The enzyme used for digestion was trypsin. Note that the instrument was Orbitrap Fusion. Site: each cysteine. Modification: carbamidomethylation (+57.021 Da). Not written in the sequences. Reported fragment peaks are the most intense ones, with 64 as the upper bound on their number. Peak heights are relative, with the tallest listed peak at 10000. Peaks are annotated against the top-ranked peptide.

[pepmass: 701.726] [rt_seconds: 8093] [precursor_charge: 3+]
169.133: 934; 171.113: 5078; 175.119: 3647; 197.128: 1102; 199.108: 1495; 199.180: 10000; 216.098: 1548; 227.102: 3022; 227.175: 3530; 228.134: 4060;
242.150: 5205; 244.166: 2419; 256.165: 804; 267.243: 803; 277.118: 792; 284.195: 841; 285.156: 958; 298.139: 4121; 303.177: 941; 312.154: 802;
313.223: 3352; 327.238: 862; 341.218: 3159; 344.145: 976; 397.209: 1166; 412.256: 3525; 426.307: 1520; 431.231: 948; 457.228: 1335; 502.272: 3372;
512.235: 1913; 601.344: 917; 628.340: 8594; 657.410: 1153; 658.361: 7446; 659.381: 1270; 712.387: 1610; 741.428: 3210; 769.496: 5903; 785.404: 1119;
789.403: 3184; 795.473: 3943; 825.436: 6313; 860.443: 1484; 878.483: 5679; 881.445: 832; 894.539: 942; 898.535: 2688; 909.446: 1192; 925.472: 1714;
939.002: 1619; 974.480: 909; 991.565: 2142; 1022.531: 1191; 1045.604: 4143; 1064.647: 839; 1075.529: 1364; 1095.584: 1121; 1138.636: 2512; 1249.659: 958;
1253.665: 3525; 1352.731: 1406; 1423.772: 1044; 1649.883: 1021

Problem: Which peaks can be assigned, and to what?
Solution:
199.180 a2
628.340 y5
825.436 y14(2+)
878.483 y7
298.139 internal-PEA
228.134 internal-LGG
175.119 y1
227.175 b2
1253.665 y10
313.223 a4
741.428 y6
341.218 b4
1138.636 y9
991.565 y8
512.235 internal-PEAVD
939.002 y17(2+)
712.387 y12(2+)
1352.731 y11
397.209 internal-GLPE
1423.772 y12
431.231 y7-NH3(2+)
284.195 b3

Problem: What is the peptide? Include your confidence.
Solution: ILGGLPEAVDFLHLPNLER (firm)
Likely co-fragmented peptide: ILDDISQLMTNAMGVAQGAR, 3+, precursor 702.02. Ions: y3 303.177, b4 457.228, y5 502.272, y6 601.344, y7 658.361, b7 785.404, y8 789.403, y9 860.443, y10 974.480, y11 1075.529